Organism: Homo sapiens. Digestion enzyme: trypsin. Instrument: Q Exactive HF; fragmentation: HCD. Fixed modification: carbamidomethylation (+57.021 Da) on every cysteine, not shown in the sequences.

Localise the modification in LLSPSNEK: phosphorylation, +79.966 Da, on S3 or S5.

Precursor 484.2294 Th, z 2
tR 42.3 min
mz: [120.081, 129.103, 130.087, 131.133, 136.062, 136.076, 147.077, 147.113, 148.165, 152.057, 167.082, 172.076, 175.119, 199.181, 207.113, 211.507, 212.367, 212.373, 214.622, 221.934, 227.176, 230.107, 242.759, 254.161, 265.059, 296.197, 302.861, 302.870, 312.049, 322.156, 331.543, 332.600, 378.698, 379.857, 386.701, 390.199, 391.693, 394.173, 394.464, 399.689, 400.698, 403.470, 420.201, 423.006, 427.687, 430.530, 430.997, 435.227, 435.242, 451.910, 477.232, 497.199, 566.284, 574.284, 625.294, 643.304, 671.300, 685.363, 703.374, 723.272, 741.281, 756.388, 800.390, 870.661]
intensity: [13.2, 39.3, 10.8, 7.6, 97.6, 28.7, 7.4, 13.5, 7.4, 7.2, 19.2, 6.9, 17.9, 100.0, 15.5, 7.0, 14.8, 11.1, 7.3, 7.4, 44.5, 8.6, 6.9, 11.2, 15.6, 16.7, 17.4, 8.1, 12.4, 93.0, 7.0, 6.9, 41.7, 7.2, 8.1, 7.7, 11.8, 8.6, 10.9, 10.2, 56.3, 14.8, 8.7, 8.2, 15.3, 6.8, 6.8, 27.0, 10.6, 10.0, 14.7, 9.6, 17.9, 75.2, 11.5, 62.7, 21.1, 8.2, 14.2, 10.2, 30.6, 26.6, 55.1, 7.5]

The modification is located at S3, i.e. LLS(+79.97)PSNEK. S3 accounts for b3 at 394.173, y4 at 477.232 and y5 at 574.284, which S5 cannot do.

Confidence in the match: 99%
Labelled peaks:
mz,ion
199.181,a2
322.156,y6-H3PO4^2+
574.284,y5
643.304,y6-H3PO4
227.176,b2
378.698,y7-H3PO4^2+
129.103,y1-H2O
741.281,y6
756.388,y7-H3PO4
296.197,b3-H3PO4
265.059,internal S(+79.97)P
427.687,y7^2+
477.232,y4
147.113,y1
130.087,y1-NH3
435.242,p-H3PO4^2+
723.272,y6-H2O
394.173,b3
390.199,y3